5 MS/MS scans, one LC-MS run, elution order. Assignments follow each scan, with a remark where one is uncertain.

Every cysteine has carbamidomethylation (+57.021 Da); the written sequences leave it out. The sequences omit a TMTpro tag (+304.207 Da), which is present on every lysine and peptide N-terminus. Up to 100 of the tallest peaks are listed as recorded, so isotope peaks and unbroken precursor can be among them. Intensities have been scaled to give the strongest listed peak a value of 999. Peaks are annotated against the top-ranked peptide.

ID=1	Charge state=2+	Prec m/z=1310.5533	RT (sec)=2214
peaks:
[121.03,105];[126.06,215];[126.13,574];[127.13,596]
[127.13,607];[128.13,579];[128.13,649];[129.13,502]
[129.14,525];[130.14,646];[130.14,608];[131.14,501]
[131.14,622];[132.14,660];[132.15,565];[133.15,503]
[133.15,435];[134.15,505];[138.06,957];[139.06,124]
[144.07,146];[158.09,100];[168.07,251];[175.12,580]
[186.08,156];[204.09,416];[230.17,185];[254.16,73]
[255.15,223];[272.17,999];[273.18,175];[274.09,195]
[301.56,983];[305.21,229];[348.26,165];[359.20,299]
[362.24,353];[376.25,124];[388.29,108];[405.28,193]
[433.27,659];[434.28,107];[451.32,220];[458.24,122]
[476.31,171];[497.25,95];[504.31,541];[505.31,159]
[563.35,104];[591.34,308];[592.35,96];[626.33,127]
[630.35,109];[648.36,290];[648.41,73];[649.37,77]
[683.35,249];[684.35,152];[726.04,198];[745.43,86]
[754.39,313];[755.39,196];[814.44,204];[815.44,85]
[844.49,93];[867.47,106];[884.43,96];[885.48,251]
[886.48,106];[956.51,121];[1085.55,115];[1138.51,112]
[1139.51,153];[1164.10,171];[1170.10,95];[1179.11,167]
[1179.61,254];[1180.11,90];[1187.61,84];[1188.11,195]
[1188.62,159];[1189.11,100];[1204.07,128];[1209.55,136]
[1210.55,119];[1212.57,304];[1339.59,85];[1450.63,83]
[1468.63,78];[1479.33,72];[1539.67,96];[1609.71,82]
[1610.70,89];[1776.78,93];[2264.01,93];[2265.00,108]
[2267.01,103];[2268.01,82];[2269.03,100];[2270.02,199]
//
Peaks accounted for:
mz,ion
175.12,y1
272.17,y2
458.24,y4
626.33,y6
683.35,y7
754.39,y8
362.24,b1
433.27,b2
504.31,b3
591.34,b4
648.36,b5
158.09,y1-NH3
254.16,y2-H2O
255.15,y2-NH3
1138.51,y12-H3PO4
1209.55,y13-H3PO4
1609.71,y17-H3PO4
630.35,b5-H2O
814.44,b7-H3PO4
885.48,b8-H3PO4
956.51,b9-H3PO4
1085.55,b10-H3PO4
405.28,a2
476.31,a3
563.35,a4
305.21,whole tag
126.13,tag reporter
127.13,tag reporter
127.13,tag reporter
128.13,tag reporter
128.13,tag reporter
129.13,tag reporter
129.14,tag reporter
130.14,tag reporter
130.14,tag reporter
131.14,tag reporter
131.14,tag reporter
132.14,tag reporter
132.15,tag reporter
133.15,tag reporter
133.15,tag reporter
134.15,tag reporter
273.18,y2 isotope
434.28,b2 isotope
505.31,b3 isotope
592.35,b4 isotope
649.37,b5 isotope
684.35,y7 isotope
755.39,y8 isotope
815.44,b7-H3PO4 isotope
886.48,b8-H3PO4 isotope
1139.51,y12-H3PO4 isotope
1210.55,y13-H3PO4 isotope
1610.70,y17-H3PO4 isotope
Call: GAASGPS(ph)AAEEAGS(ph)EEAGPAGEPR picked at isotope +1 [confident, 99%]
Formula: C94[13C]7H162N28[15N]2O47P2
Intensity explained: 68%

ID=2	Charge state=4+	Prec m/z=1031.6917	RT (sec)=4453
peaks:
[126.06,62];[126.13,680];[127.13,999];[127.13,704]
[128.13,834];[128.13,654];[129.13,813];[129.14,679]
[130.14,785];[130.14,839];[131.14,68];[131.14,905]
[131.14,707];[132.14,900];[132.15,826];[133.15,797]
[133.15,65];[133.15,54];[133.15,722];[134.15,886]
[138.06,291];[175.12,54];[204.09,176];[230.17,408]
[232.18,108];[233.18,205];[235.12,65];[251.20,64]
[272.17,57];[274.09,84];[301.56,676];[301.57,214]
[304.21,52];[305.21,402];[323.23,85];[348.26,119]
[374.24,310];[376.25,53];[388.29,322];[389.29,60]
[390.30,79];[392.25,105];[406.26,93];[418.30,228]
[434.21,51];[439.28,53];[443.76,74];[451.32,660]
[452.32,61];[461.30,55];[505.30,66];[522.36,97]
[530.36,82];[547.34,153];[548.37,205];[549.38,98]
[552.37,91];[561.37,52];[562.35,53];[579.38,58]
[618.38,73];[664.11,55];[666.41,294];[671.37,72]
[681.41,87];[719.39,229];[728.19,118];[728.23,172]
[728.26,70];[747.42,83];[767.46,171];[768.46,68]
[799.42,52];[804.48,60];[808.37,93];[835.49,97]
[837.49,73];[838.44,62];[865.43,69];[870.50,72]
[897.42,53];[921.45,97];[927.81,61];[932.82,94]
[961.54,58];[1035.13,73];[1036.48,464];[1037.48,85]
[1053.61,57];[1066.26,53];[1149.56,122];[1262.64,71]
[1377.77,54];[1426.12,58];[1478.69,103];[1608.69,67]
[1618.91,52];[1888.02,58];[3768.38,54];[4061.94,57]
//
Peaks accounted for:
mz,ion
451.32,y1
579.38,y2
666.41,y3
767.46,y4
961.54,y6
418.30,b1
547.34,b2
719.39,b4
921.45,b6
1036.48,b7
1149.56,b8
1262.64,b9
561.37,y2-H2O
562.35,y2-NH3
443.76,y5-H2O^2
838.44,y13-H3PO4^2
390.30,a1
305.21,whole tag
126.13,tag reporter
127.13,tag reporter
127.13,tag reporter
128.13,tag reporter
128.13,tag reporter
129.13,tag reporter
129.14,tag reporter
130.14,tag reporter
130.14,tag reporter
131.14,tag reporter
131.14,tag reporter
131.14,tag reporter
132.14,tag reporter
132.15,tag reporter
133.15,tag reporter
133.15,tag reporter
133.15,tag reporter
133.15,tag reporter
134.15,tag reporter
452.32,y1 isotope
768.46,y4 isotope
1037.48,b7 isotope
Call: LEGDSDDLLEDS(ph)DS(ph)EEHSRS(ph)DSVTGHTSQK [unlikely, 25%] or LEGDSDDLLEDS(ph)DS(ph)EEHS(ph)RSDSVTGHTSQK [unlikely, 20%] or LEGDSDDLLEDS(ph)DS(ph)EEHSRSDS(ph)VTGHTSQK [unlikely, 15%]

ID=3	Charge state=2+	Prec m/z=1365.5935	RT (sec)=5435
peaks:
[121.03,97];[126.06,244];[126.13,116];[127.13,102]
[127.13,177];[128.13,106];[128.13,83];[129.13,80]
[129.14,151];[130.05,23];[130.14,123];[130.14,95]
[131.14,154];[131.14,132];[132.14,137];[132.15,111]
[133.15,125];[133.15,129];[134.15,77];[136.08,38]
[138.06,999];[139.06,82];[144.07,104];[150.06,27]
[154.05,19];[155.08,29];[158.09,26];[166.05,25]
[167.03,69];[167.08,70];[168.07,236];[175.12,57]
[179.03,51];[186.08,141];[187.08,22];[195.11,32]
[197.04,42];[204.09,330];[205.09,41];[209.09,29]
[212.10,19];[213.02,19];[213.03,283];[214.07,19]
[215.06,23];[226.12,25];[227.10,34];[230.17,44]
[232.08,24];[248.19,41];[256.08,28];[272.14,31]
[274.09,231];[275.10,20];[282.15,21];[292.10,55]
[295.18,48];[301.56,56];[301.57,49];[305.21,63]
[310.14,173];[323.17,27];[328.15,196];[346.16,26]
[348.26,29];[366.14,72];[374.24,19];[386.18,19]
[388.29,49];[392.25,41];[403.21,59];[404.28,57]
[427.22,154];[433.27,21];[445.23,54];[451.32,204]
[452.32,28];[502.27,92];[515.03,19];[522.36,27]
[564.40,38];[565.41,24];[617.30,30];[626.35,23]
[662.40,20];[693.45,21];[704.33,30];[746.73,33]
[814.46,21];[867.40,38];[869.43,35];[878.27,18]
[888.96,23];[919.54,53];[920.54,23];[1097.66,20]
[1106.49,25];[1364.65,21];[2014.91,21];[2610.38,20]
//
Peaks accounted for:
mz,ion
451.32,y1
564.40,y2
693.45,y3
919.54,y5
392.25,b1
626.35,b3
869.43,b5
136.08,imm(Y)
305.21,whole tag
126.13,tag reporter
127.13,tag reporter
127.13,tag reporter
128.13,tag reporter
128.13,tag reporter
129.13,tag reporter
129.14,tag reporter
130.14,tag reporter
130.14,tag reporter
131.14,tag reporter
131.14,tag reporter
132.14,tag reporter
132.15,tag reporter
133.15,tag reporter
133.15,tag reporter
134.15,tag reporter
452.32,y1 isotope
565.41,y2 isotope
920.54,y5 isotope
Call: SAYQDY(ph)DS(ph)DSDVPEELK picked at isotope +1 [unlikely, 35%] or SAYQDY(ph)DSDS(ph)DVPEELK picked at isotope +1 [unlikely, 30%] or SAYQDYDS(ph)DS(ph)DVPEELK picked at isotope +1 [unlikely, 15%]

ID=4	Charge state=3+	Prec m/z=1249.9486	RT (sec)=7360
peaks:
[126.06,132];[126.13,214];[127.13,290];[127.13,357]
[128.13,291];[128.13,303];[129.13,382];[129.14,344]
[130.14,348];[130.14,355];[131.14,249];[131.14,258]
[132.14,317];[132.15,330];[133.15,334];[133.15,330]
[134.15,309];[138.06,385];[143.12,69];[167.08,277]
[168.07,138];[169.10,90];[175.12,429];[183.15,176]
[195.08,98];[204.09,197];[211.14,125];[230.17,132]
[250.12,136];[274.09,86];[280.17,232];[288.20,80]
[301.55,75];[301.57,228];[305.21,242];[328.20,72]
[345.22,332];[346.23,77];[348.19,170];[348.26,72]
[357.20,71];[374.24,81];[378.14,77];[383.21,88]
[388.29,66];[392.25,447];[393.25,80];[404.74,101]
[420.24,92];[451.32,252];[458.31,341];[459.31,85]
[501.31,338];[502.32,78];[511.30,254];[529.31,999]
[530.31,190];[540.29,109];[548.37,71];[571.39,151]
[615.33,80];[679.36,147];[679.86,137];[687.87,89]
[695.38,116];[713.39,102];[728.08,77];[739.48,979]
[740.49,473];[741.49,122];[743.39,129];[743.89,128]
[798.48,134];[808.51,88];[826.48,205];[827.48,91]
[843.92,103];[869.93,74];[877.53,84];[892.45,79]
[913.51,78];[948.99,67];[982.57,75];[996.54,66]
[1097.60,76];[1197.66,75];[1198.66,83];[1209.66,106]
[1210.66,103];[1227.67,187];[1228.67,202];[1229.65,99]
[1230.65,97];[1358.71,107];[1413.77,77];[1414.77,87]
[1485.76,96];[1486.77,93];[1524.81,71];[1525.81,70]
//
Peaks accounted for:
mz,ion
175.12,y1
288.20,y2
345.22,y3
458.31,y4
571.39,y5
739.48,y7
392.25,b1
529.31,b2
713.39,b4
357.20,b4^2
826.48,b5
913.51,b6
1229.65,b9
615.33,b9^2
679.36,b10^2
1485.76,b11
743.39,b11^2
328.20,y3-NH3
808.51,y8-H3PO4
982.57,y10-H3PO4
1227.67,y13-H3PO4
1413.77,y15-H3PO4
511.30,b2-H2O
695.38,b4-H2O
348.19,b4-H2O^2
404.74,b5-H2O^2
996.54,b7-H2O
1097.60,b8-H2O
501.31,a2
798.48,a5
169.10,PA internal
183.15,PI-CO internal
211.14,PI internal
378.14,S(ph)PI internal
305.21,whole tag
126.13,tag reporter
127.13,tag reporter
127.13,tag reporter
128.13,tag reporter
128.13,tag reporter
129.13,tag reporter
129.14,tag reporter
130.14,tag reporter
130.14,tag reporter
131.14,tag reporter
131.14,tag reporter
132.14,tag reporter
132.15,tag reporter
133.15,tag reporter
133.15,tag reporter
134.15,tag reporter
346.23,y3 isotope
393.25,b1 isotope
459.31,y4 isotope
502.32,a2 isotope
530.31,b2 isotope
679.86,b10^2 isotope
740.49,y7 isotope
741.49,y7 2nd isotope
743.89,b11^2 isotope
827.48,b5 isotope
1228.67,y13-H3PO4 isotope
1414.77,y15-H3PO4 isotope
1486.77,b11 isotope
Call: SHPSLSTTNQQMS(ph)PIIQSVGSTSSS(ph)PALLGIR picked at isotope +2 [probable, 90%]
Formula: C146[13C]7H260N42[15N]2O58P2S
Intensity explained: 77%

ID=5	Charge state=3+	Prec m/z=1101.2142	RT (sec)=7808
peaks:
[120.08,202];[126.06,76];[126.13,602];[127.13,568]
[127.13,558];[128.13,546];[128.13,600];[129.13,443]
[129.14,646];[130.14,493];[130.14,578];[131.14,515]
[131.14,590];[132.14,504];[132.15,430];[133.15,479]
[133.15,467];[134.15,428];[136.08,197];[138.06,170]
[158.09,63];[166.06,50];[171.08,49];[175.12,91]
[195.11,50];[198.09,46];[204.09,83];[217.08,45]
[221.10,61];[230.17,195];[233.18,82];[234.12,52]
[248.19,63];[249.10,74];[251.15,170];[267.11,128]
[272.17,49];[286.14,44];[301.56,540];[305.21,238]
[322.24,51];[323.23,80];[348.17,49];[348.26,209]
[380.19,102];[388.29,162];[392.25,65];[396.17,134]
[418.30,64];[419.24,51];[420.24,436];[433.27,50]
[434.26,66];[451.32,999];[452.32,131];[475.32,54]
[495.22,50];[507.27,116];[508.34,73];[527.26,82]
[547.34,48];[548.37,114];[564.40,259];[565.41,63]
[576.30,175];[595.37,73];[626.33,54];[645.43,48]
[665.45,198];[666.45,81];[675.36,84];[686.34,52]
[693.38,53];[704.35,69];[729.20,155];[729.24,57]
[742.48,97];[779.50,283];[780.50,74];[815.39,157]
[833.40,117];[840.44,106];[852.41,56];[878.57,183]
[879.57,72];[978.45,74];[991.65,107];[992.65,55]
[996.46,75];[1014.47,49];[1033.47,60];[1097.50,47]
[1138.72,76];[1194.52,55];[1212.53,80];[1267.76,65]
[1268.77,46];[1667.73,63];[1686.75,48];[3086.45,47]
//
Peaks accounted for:
mz,ion
451.32,y1
564.40,y2
665.45,y3
779.50,y4
878.57,y5
991.65,y6
1138.72,y7
1267.76,y8
420.24,b1
507.27,b2
576.30,b3-H3PO4
704.35,b4-H3PO4
833.40,b5-H3PO4
996.46,b6-H3PO4
1097.50,b7-H3PO4
1212.53,b8-H3PO4
392.25,a1
286.14,GID internal
380.19,LHE internal
495.22,DLHE internal
527.26,LHEF internal
120.08,imm(F)
136.08,imm(Y)
305.21,whole tag
126.13,tag reporter
127.13,tag reporter
127.13,tag reporter
128.13,tag reporter
128.13,tag reporter
129.13,tag reporter
129.14,tag reporter
130.14,tag reporter
130.14,tag reporter
131.14,tag reporter
131.14,tag reporter
132.14,tag reporter
132.15,tag reporter
133.15,tag reporter
133.15,tag reporter
134.15,tag reporter
452.32,y1 isotope
565.41,y2 isotope
666.45,y3 isotope
780.50,y4 isotope
879.57,y5 isotope
992.65,y6 isotope
1268.77,y8 isotope
Call: DSS(ph)QEYTDSTGIDLHEFLVNTLK picked at isotope +1 [likely, 75%] or DSSQEYT(ph)DSTGIDLHEFLVNTLK picked at isotope +1 [unlikely, 15%]

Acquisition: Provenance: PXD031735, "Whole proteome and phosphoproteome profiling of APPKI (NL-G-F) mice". Species sampled: Mus musculus. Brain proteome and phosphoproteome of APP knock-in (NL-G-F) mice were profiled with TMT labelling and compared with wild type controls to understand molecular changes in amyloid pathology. Recorded for this sample: material: brain. Protein cleavage by trypsin. Acquisition details: instrument Q Exactive HF, fragmentation HCD.